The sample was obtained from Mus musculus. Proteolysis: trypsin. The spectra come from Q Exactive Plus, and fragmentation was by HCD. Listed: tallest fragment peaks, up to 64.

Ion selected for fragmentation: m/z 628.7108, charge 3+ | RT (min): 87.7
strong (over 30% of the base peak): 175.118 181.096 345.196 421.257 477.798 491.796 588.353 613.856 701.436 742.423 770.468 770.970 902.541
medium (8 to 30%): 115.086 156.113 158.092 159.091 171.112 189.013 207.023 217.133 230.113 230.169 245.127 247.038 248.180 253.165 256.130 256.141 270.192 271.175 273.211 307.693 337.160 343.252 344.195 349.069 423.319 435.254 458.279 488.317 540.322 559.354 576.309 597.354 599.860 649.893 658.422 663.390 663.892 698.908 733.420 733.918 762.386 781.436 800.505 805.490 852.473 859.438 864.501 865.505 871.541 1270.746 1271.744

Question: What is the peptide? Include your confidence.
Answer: (+229.16)-DLRPSALPFVASLIR (99%)

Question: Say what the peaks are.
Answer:
| m/z | ion |
|---|---|
| 175.118 | y1 |
| 488.317 | y4 |
| 559.354 | y5 |
| 658.422 | y6 |
| 805.490 | y7 |
| 902.541 | y8 |
| 1270.746 | y12 |
| 770.468 | y14++ |
| 345.196 | b1 |
| 458.279 | b2 |
| 307.693 | b3++ |
| 435.254 | b6++ |
| 491.796 | b7++ |
| 540.322 | b8++ |
| 613.856 | b9++ |
| 663.390 | b10++ |
| 698.908 | b11++ |
| 742.423 | b12++ |
| 158.092 | y1-NH3 |
| 270.192 | y2-H2O |
| 271.175 | y2-NH3 |
| 597.354 | b3-NH3 |
| 781.436 | b5-NH3 |
| 852.473 | b6-NH3 |
| 733.420 | b12-H2O++ |
| 171.112 | internal VA |
| 217.133 | internal PF-CO |
| 245.127 | internal PF |
| 256.130 | internal PSA |
| 344.195 | internal PFV |
| 230.169 | whole tag |
| 663.892 | b10++ 13C |
| 733.918 | b12-H2O++ 13C |
| 770.970 | y14++ 13C |
| 1271.744 | y12 13C |

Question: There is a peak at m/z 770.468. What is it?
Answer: The signal at m/z 770.468 corresponds to y14++, namely the last 14 residues (LRPSALPFVASLIR), charge 2+.